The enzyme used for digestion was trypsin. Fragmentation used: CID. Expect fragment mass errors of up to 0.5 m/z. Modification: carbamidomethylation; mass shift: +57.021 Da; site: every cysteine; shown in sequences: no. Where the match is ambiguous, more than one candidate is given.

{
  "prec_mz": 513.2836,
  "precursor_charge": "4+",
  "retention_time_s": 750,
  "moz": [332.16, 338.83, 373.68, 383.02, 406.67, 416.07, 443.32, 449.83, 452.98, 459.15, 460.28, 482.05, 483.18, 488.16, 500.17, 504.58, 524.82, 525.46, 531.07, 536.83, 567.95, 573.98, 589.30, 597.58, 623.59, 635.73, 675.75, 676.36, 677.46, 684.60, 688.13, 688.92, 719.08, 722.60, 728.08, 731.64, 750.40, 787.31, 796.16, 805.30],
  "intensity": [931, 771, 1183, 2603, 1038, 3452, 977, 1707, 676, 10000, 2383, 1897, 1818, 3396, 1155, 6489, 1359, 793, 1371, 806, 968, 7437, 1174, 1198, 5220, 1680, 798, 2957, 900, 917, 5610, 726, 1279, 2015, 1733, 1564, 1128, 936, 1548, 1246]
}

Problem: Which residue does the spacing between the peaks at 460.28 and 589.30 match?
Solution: The match is glutamate (E): gap 129.02, residue mass 129.04.

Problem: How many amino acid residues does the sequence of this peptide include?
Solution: Peptide length = 18 residues.

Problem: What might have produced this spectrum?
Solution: NRVILSHRAVVESEQANK (firm)

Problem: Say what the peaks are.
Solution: 332.16 y_3 | 338.83 y_6^2 | 416.07 b_11^3 | 459.15 b_12^3 | 460.28 y_4 | 488.16 b_13^3 | 573.98 b_10^2 | 589.30 y_5 | 623.59 b_11^2 | 676.36 y_6 | 677.46 y_6+i | 684.60 y_12^2 | 688.13 b_12^2 | 722.60 b_13-H2O^2 | 728.08 y_13^2 | 731.64 b_13^2 | 796.16 b_14^2 | 805.30 y_7

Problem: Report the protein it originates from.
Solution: Small ribosomal subunit protein bS1 homolog (ypfD, P38494), residues 160 to 177.

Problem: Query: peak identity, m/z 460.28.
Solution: m/z 460.28 represents y_4, namely the last 4 residues (QANK), charge 1+.

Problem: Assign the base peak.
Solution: Ion: b_12^3. m/z: 459.15. Corresponds to the first 12 residues (NRVILSHRAVVE), charge 3+.